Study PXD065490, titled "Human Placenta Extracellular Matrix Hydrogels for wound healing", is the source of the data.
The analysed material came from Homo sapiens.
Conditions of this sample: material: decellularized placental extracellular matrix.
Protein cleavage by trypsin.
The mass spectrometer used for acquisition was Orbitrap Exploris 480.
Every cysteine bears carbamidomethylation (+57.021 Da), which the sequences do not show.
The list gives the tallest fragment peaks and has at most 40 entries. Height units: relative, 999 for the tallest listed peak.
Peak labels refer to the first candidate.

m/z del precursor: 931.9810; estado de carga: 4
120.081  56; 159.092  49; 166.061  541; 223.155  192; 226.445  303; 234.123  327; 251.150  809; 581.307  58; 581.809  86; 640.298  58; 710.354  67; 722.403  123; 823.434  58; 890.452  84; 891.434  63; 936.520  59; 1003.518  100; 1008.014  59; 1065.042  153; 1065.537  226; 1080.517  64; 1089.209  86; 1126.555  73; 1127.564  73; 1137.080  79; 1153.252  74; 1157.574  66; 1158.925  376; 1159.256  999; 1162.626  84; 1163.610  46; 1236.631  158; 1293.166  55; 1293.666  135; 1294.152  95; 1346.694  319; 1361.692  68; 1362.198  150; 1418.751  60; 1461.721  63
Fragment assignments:
mz,ion
581.31,y5
710.35,y6 +E
823.43,y7 +L
936.52,y8 +L
1162.63,y10 +PE
581.81,y10++
1346.69,y12 +PS
1461.72,y13 +D
1236.63,y23++
1293.17,y24++ +I
1361.69,y25++ +H
1126.56,y31+++
1158.93,y32+++ +P
251.15,b2 +IH
890.45,b8
1003.52,b9 +I
1127.56,y21-H2O++
223.16,a2
640.30,int. PLENGE
120.08,F immonium
1159.26,y32+++ M+1
1293.67,y24++ M+1
1362.20,y25++ M+1
Assignment: IHPLENGEIHISLINGRPSADDPSPELLEFTSAR [90%]
Mods: none | Elemental formula: C163H258N46O54 | Intensity explained: 63% | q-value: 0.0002